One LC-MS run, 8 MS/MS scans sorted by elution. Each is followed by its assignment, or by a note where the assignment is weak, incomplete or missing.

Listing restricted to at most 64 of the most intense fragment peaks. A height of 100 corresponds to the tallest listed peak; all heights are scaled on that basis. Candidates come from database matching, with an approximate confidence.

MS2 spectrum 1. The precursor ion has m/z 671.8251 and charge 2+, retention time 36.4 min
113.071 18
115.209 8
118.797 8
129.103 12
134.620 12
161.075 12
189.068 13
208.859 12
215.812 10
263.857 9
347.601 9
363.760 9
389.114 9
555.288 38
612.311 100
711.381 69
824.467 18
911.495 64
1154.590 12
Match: GMDGASIVGP(ox)P(ox)GPR, 20%; or GMDGASIVGPP(ox)GP(ox)R, 20%
The fragments leave the site open.
Labelled peaks under the best match: a2 (161.075), b2 (189.068), y5 (555.288), y6 (612.311), y7 (711.381), y8 (824.467), y9 (911.495), y12 (1154.590)

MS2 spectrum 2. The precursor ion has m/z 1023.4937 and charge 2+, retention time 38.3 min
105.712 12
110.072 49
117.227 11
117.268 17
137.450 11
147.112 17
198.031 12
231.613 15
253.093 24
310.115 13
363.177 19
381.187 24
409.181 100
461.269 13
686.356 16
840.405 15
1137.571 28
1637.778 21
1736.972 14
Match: HN(deam)GVPSQTSPTVTYDSNLK, 85%
Protein match: Maltase-glucoamylase (MGAM, O43451) | Organism: Homo sapiens
Labelled peaks: Imm-H (110.072), y1 (147.112), b2 (253.093), b3 (310.115), a4 (381.187), b4 (409.181), y4 (461.269), y7 (840.405), y10 (1137.571)

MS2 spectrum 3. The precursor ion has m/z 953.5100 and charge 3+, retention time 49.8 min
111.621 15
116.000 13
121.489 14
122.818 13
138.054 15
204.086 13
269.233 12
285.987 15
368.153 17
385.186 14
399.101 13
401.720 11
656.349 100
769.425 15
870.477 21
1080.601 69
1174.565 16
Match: QQQPLALTQQEQQQQPLTLPQQQR picked at isotope +1, 55%
Labelled peaks: b3-NH3 (368.153), b3 (385.186), y5 (656.349), y6 (769.425), y7 (870.477), y9 (1080.601)

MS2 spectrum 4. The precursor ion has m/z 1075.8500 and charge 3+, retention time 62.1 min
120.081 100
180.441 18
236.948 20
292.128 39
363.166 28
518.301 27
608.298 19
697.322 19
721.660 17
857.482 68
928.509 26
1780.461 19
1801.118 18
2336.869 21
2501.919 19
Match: SGFAFSSSELLDNSPSEINNEAAPEIWGKK picked at isotope +1, 30%; or SGFAFSSSELLDN(deam)SPSEINNEAAPEIWGKK, 10%; or SGFAFSSSELLDNSPSEINN(deam)EAAPEIWGKK, 10%; or SGFAFSSSELLDNSPSEIN(deam)NEAAPEIWGKK, 10%
The extra dalton could be deamidation or an isotope peak.
Labelled peaks under the best match: Imm-F (120.081), b3 (292.128), b4 (363.166), y4 (518.301), y7 (857.482), y8 (928.509)

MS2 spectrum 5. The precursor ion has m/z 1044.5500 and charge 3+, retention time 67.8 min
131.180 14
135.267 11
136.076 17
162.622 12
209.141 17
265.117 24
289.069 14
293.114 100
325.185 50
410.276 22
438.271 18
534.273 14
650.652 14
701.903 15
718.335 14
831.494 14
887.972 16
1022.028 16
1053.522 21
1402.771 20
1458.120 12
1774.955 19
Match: YEVPVPLNIPSM(ox)PSSTPEGQLYDVLIKK picked at isotope +1, 30%; or YEVPVPLNIP(ox)SMPSSTPEGQLYDVLIKK picked at isotope +1, 15%; or YEVPVPLN(deam)IPSM(ox)PSSTPEGQLYDVLIKK, 10%
Labelled peaks under the best match: Imm-Y (136.076), a2 (265.117), b2 (293.114), int(PLN) (325.185), int(PLNI) (438.271), y12++ (701.903), y16++ (887.972), y19++ (1053.522), y12 (1402.771), y16 (1774.955)

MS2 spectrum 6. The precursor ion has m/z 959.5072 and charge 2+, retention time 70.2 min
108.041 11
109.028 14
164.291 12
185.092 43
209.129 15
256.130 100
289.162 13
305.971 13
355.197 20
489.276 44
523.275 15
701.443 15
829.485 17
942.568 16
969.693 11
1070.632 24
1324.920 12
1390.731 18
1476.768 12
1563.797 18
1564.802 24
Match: (ac)-AAAVSSGFDGAIQLVSLGGR, 90%
Protein match: Agrin (AGRN, O00468) | Organism: Homo sapiens
Labelled peaks: b2 (185.092), b3 (256.130), y3 (289.162), b4 (355.197), y5 (489.276), y7 (701.443), y8 (829.485), y9 (942.568), y11 (1070.632), y15 (1476.768), y16 (1563.797), y16 iso1 (1564.802)

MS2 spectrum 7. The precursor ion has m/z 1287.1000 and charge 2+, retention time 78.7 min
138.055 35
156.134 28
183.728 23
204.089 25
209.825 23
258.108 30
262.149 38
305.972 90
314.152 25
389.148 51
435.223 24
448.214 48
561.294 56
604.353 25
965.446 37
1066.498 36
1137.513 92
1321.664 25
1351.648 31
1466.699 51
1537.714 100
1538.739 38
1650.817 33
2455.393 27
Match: MEQMSLMALADTIATTSTDIGESR picked at isotope +1, 90%
Protein match: DmX-like protein 1 (DMXL1, Q9Y485) | Organism: Homo sapiens
Labelled peaks: int(EQ) (258.108), y2 (262.149), b3 (389.148), y4 (448.214), y5 (561.294), y9 (965.446), y10 (1066.498), y11 (1137.513), y13 (1351.648), y14 (1466.699), y15 (1537.714), y16 (1650.817)

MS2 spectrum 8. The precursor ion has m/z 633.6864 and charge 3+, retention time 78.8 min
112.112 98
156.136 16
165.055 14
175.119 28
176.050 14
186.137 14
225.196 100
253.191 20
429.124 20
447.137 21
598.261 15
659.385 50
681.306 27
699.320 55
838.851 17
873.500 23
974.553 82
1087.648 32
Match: (+26)-ILDDDTIITTLENLKR, 90%
Protein match: Cytoplasmic dynein 1 heavy chain 1 (DYNC1H1, Q14204) | Organism: Homo sapiens
Labelled peaks: a1 (112.112), y1 (175.119), a2 (225.196), b2 (253.191), int(DDDT) (447.137), y5 (659.385), b6-H2O (681.306), b6 (699.320), y9 (1087.648)

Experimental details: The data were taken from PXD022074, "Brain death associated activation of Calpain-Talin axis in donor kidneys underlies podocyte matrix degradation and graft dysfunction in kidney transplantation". Sampled organism(s): Homo sapiens. Recorded for this sample: run type: fraction series; material: kidney cortex biopsy, pooled; fraction: gel slice 03. Protease for the digest: trypsin. The instrument was Q Exactive HF.